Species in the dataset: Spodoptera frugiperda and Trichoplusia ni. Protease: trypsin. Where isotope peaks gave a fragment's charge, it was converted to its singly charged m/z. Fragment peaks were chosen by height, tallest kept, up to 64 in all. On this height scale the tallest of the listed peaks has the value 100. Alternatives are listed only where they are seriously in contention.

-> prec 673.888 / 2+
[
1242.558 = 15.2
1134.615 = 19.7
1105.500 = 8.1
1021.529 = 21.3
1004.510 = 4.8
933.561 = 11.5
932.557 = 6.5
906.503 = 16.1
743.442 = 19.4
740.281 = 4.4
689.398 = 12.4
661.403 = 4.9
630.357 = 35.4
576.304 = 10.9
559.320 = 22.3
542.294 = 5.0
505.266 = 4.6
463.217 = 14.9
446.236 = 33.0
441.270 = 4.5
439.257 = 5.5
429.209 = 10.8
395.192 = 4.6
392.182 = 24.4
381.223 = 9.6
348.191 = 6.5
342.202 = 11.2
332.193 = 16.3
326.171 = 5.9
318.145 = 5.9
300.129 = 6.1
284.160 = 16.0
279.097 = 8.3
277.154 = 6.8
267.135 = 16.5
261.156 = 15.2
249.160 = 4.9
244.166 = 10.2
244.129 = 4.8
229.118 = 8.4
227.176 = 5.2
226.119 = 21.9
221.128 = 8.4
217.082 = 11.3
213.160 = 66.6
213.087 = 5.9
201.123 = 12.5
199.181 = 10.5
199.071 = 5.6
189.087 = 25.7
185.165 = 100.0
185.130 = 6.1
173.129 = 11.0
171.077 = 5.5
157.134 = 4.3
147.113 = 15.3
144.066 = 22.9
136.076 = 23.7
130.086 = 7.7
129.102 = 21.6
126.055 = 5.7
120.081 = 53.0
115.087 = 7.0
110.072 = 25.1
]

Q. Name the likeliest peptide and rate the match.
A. VLLDYLAINGQK
How sure: very high, 99%

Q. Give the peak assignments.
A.
mz,ion
129.102,y1-H2O
130.086,y1-NH3
136.076,imm Y
147.113,y1
157.134,internal-LA-CO
185.130,internal-LA
185.165,a2
199.181,internal-LL-CO
201.123,internal-LD-CO
213.160,b2
227.176,internal-LL
229.118,internal-LD
249.160,internal-YL-CO
277.154,internal-YL
279.097,internal-DY
300.129,internal-NGQ
332.193,y3
342.202,internal-LLD
348.191,internal-YLA
392.182,internal-LDY
429.209,y4-NH3
441.270,b4
446.236,y4
463.217,internal-DYLA
505.266,internal-LLDY
542.294,y5-NH3
559.320,y5
630.357,y6
743.442,y7
906.503,y8
1004.510,y9-NH3
1021.529,y9
1134.615,y10

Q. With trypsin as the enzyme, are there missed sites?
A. None.

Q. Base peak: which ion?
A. The ion at m/z 185.165 is a2, corresponding to the first 2 residues (VL), charge 1+, minus CO.